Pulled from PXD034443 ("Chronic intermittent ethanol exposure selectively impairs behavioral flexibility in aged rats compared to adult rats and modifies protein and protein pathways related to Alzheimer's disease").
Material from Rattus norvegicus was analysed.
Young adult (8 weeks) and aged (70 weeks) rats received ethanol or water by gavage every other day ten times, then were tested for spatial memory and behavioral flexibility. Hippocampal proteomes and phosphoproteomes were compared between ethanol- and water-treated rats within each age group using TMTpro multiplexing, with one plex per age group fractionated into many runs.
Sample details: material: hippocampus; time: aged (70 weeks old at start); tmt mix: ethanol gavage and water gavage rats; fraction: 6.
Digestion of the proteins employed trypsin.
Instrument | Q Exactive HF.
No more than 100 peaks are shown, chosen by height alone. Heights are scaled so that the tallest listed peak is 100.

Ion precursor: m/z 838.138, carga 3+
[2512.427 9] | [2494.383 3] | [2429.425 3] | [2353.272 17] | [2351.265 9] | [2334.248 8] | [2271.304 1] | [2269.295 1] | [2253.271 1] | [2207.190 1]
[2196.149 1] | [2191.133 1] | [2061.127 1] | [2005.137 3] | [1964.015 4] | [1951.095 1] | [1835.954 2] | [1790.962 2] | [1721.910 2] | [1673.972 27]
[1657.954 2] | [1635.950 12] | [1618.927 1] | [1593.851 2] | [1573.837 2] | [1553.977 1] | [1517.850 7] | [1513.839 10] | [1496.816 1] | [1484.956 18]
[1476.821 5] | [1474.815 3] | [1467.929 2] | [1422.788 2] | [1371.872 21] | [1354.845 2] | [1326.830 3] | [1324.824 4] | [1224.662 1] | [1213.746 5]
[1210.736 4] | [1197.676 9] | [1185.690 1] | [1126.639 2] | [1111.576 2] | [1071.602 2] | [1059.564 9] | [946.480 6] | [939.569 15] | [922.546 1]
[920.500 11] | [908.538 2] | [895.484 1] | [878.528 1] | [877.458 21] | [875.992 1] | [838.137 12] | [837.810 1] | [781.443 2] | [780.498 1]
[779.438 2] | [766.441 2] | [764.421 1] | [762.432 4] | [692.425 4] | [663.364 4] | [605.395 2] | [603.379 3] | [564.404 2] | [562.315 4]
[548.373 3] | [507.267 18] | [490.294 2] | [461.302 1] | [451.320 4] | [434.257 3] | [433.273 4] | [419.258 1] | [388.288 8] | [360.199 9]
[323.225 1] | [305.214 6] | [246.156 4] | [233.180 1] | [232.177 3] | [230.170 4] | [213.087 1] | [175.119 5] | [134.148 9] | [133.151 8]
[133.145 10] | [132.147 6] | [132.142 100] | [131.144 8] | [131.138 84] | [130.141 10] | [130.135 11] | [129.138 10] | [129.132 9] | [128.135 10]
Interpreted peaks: 175.119 y1 +R, 246.156 y2 +A, 360.199 y3 +N, 507.267 y4 +F, 939.569 y5 +K(tmtpro), 1371.872 y6 +K(tmtpro), 1484.956 y7 +L, 1635.950 y8 +C(triox), 875.992 y9 2+ +D, 1951.095 y11 +TV, 433.273 b1 +(tmtpro)-Q, 562.315 b2 +E, 663.364 b3 +T, 762.432 b4 +V, 877.458 b5 +D, 1573.837 b8 +C(triox)LK(tmtpro), 922.546 y5-NH3, 1354.845 y6-NH3, 1467.929 y7-NH3, 1618.927 y8-NH3, 838.137 prec 3+, 305.214 intact tag, 128.135 tag reporter, 129.132 tag reporter, 129.138 tag reporter, 130.135 tag reporter, 130.141 tag reporter, 131.138 tag reporter, 131.144 tag reporter, 132.142 tag reporter, 132.147 tag reporter, 133.145 tag reporter, 133.151 tag reporter, 134.148 tag reporter
Top hit: (tmtpro)-QETVDC(triox)LK(tmtpro)K(tmtpro)FNAR (0.90)
Matched intensity: 64%
Precursor neutral mass: 2511.392 Da
Residues whose order the peaks leave open: none